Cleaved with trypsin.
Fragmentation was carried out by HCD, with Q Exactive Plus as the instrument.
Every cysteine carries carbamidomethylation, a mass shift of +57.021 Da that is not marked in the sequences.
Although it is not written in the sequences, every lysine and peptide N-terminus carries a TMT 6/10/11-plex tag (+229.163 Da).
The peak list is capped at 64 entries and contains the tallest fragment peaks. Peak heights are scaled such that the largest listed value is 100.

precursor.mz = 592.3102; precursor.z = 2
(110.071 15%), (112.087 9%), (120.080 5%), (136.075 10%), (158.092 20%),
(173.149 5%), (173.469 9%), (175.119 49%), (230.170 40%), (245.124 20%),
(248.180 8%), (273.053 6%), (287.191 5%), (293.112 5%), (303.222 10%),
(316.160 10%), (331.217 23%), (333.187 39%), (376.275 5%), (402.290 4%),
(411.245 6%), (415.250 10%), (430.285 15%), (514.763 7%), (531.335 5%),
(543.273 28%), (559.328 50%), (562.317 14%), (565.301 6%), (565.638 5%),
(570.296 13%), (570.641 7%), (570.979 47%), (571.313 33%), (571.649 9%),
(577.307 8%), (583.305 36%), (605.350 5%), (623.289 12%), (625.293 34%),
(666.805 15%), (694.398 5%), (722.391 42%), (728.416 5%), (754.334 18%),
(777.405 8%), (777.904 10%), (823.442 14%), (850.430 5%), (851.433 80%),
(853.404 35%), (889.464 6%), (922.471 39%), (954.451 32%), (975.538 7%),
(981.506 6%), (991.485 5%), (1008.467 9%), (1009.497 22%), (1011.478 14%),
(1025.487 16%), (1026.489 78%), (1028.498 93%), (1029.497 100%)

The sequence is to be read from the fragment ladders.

At charge 2+, a precursor m/z of 592.3102 gives a neutral mass of 1182.606 Da.

We read the y series from the C-terminus, starting from water plus a proton (19.018):
y1 175.119: +156.101 = R
y3 333.187: +158.068 = perhaps A + S, or G + T (order unknown)
y5 625.293: +292.106 = perhaps E + Y (order unknown)
y6 754.334: +129.041 = E
y7 853.404: +99.070 = V
What is left from the last y ion to MH+: 330.21 = T with the terminal +229.16

b ladder, read from the N-terminal end, beginning with a proton (1.007):
b1 331.217: +330.210 = T with the terminal +229.16
b2 430.285: +99.068 = V
b3 559.328: +129.043 = E
b4 722.391: +163.063 = Y
b5 851.433: +129.042 = E
b6 922.471: +71.038 = A
b7 1009.497: +87.026 = S
From: last b ion; to: whole peptide (MH+ - H2O); difference: 156.11 = R

The peptide TVEYEASR is the match, with a theoretical mass of 1182.608 Da.

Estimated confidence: near certain, 99%
Ions assigned: y1 (175.119) | y3 (333.187) | y5 (625.293) | y6 (754.334) | y7 (853.404) | b1 (331.217) | b2 (430.285) | b3 (559.328) | b4 (722.391) | b5 (851.433) | b6 (922.471) | b7 (1009.497) | y1-NH3 (158.092) | y2-NH3 (245.124) | y3-NH3 (316.160) | b7-H2O (991.485) | a1 (303.222) | a2 (402.290) | a3 (531.335) | a4 (694.398) | a5 (823.442) | a7 (981.506) | precursor-H2O++ (583.305) | internal-EY (293.112) | immonium R-NH3 (112.087) | immonium Y (136.075) | tag ion (230.170)